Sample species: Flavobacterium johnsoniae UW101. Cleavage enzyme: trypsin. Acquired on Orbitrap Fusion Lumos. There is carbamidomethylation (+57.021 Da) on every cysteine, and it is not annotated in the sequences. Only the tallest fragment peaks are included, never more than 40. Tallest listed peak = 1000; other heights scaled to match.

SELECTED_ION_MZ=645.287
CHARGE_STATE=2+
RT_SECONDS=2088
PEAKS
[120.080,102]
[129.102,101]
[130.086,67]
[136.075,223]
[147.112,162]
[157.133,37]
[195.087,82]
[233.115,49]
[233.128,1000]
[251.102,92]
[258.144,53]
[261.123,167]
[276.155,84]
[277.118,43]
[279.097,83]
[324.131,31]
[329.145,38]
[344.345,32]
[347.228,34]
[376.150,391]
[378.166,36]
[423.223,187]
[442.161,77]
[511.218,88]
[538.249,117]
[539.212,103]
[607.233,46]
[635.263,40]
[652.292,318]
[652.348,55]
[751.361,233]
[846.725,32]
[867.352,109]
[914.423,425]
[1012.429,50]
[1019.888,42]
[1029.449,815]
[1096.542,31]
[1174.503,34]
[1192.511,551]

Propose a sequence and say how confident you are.
PYDYVNDFEK
Posterior probability: 99%

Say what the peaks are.
120.080: imm. F, 129.102: y1-H2O, 130.086: y1-NH3, 136.075: imm. Y, 147.112: y1, 233.128: a2, 251.102: YD-CO internal, 258.144: y2-H2O, 261.123: b2, 276.155: y2, 277.118: FE internal, 279.097: YD internal, 329.145: VND internal, 376.150: b3, 378.166: DYV internal, 423.223: y3, 442.161: YDY internal, 511.218: a4, 538.249: y4, 539.212: b4, 635.263: y5-NH3, 652.292: y5, 751.361: y6, 867.352: b7, 914.423: y7, 1012.429: y8-NH3, 1029.449: y8, 1174.503: y9-H2O, 1192.511: y9

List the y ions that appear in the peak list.
y1, y2, y3, y4, y5, y6, y7, y8 and y9.

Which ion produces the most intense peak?
m/z 233.128, ion a2, the first 2 residues (PY), charge 1+, minus CO.

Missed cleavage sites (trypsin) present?
No missed cleavages.